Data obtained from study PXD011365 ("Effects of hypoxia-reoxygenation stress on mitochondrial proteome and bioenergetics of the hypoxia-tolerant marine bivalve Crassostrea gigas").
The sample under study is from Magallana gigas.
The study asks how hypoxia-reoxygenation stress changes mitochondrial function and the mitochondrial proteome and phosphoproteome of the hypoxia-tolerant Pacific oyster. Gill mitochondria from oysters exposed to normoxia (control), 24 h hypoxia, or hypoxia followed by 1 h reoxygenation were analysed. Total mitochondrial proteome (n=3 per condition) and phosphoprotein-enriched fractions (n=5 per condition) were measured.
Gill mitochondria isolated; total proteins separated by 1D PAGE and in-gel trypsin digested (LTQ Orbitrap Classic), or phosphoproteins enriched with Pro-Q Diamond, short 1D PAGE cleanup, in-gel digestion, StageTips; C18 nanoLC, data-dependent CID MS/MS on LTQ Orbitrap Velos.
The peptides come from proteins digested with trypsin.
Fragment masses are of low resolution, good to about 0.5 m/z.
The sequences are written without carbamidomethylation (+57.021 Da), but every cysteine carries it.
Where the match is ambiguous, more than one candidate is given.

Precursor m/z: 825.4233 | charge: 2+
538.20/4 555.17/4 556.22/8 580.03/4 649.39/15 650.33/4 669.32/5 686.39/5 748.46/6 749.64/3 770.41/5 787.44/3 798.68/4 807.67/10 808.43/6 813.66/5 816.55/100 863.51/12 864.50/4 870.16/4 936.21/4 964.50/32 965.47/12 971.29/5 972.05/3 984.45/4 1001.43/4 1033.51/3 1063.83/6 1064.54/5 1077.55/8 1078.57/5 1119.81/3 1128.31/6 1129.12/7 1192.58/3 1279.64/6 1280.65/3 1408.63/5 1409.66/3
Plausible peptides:
#1 QLESDITDVNQIFK [99%]
Formula: C72H116N18O26
Monoisotopic mass: 1648.8308 Da
Error: +0.7 ppm
Intensity explained: 77%
Backbone bonds with an ion: 8 of 13
Residues the ladder does not order: Q1-L2, N10-K14
Fragment assignments:
649.39 → y5
748.46 → y6 +V
863.51 → y7 +D
964.50 → y8 +T
1077.55 → y9 +I
1192.58 → y10 +D
1279.64 → y11 +S
1408.63 → y12 +E
686.39 → b6
787.44 → b7 +T
1001.43 → b9 +DV
555.17 → b5-H2O
556.22 → b5-NH3
669.32 → b6-NH3
770.41 → b7-NH3
984.45 → b9-NH3
816.55 → precursor-H2O^2
650.33 → y5 M+1
749.64 → y6 M+1
864.50 → y7 M+1
965.47 → y8 M+1
1078.57 → y9 M+1
1280.65 → y11 M+1
1409.66 → y12 M+1